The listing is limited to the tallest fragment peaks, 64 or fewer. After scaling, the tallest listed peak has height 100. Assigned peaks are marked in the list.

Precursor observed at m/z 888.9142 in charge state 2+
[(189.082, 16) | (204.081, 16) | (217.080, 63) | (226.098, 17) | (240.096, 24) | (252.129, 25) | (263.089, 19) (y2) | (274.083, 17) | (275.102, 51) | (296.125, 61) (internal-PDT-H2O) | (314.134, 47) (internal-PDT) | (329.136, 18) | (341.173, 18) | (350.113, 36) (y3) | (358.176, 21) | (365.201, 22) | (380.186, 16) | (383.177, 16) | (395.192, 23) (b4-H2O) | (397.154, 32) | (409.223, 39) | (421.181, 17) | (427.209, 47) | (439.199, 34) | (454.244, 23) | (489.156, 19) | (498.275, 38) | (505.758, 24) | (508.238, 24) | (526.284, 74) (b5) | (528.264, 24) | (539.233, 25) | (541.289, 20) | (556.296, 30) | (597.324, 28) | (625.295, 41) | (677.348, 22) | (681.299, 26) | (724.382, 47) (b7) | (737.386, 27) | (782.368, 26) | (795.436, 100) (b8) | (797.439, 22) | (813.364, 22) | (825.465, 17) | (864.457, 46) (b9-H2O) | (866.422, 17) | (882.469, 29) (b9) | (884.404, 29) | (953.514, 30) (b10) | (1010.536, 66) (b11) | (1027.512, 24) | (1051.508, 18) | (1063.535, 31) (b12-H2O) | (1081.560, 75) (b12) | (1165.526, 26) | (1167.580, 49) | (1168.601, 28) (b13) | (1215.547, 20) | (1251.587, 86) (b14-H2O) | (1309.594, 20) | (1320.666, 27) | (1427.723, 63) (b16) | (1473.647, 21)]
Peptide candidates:
* VPDTLPTASAGASTSASED, probability 0.99
PTMs: none | Theoretical neutral mass: 1775.8061 Da | Matched intensity: 41% | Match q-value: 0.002 | Protein: IST1 homolog (IST1, P53990) | Protein positions: 329-347 | Organism: Homo sapiens | Measured neutral mass: 1775.814 Da

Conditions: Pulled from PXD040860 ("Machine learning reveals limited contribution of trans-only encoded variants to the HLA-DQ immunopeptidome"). Taxonomy: Homo sapiens. Experimental condition: run type: fraction series; strain: IHW09052; material: HLA-homozygous B lymphoblastoid cells; medium: RPMI with 15% fetal bovine serum and sodium pyruvate; extract: HLA-DQ-bound peptides (SPVL3 antibody affinity eluate); fraction: RP-HPLC fraction 18. The peptides were not produced by a protease digestion step. The experiment used TripleTOF 5600 as its mass spectrometer.